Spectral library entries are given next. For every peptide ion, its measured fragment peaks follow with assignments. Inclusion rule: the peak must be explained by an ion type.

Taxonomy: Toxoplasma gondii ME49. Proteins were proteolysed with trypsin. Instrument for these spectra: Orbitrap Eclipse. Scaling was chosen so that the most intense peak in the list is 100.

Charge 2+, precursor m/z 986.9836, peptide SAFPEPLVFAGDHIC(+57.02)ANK
120.080(71) [immonium F]
129.101(6) [y1-H2O]
159.075(9) [b2]
183.148(17) [int. PL-CO]
199.107(20) [int. PE-CO]
211.143(29) [int. PL]
227.102(44) [int. PE]
245.128(6) [int. FP]
276.134(18) [int. FAG]
306.144(12) [b3]
310.212(22) [int. PLV]
324.155(11) [int. PEP]
374.171(13) [int. FPE]
437.239(16) [int. PEPL]
492.223(27) [y4]
536.306(8) [int. PEPLV]
605.309(13) [y5]
616.298(11) [y11++]
721.366(74) [y13++]
834.411(24) [y15++]
907.948(14) [y16++]
914.415(37) [y8]
1114.512(8) [y10-H2O]
1132.519(100) [y10]
1231.588(46) [b12]
1344.672(11) [y12]
1423.704(7) [y13-H2O]
1424.693(9) [y13-NH3]
1441.724(100) [y13]
1552.753(7) [y14-H2O]
1570.769(15) [y14]
1667.817(39) [y15]
Conf.: 99%

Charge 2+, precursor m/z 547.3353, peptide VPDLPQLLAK
84.044(11) [immonium Q-NH3]
84.080(11) [immonium K-NH3]
86.096(64) [immonium L/I]
101.071(9) [immonium Q]
129.102(21) [y1-H2O]
130.085(8) [y1-NH3]
147.113(16) [y1]
169.134(9) [a2]
197.128(16) [b2]
213.087(51) [int. PD]
226.119(13) [int. PQ]
294.145(9) [b3-H2O]
312.156(13) [b3]
326.172(30) [int. PDL]
335.221(9) [y6++]
339.202(15) [int. LPQ]
497.801(100) [y9++]
669.430(95) [y6]
782.515(36) [y7]
897.539(59) [y8]
994.597(21) [y9]
Conf.: 99%

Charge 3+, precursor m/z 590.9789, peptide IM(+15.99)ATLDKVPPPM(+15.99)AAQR
175.119(9) [y1]
197.129(11) [b2-CH4SO]
244.130(13) [int. DK]
261.127(24) [b2]
268.166(5) [b3-CH4SO]
313.175(5) [y6-CH4SO++]
332.164(10) [b3]
343.198(5) [int. DKV]
345.174(12) [y6++]
357.216(5) [int. LDK]
361.702(17) [y7-CH4SO++]
393.701(47) [y7++]
401.203(10) [int. ATLD]
410.229(22) [y8-CH4SO++]
415.202(8) [b4-H2O]
433.213(10) [b4]
442.227(84) [y8++]
445.251(7) [y4]
456.286(5) [int. LDKV]
528.291(11) [b5-H2O]
625.342(28) [y6-CH4SO]
689.341(34) [y6]
722.396(30) [y7-CH4SO]
725.422(9) [b7-CH4SO]
786.393(36) [y7]
789.419(6) [b7]
819.448(74) [y8-CH4SO]
870.484(6) [b8-H2O]
883.447(100) [y8]
888.481(15) [b8]
918.520(5) [y9-CH4SO]
982.509(8) [y9]
Conf.: 99%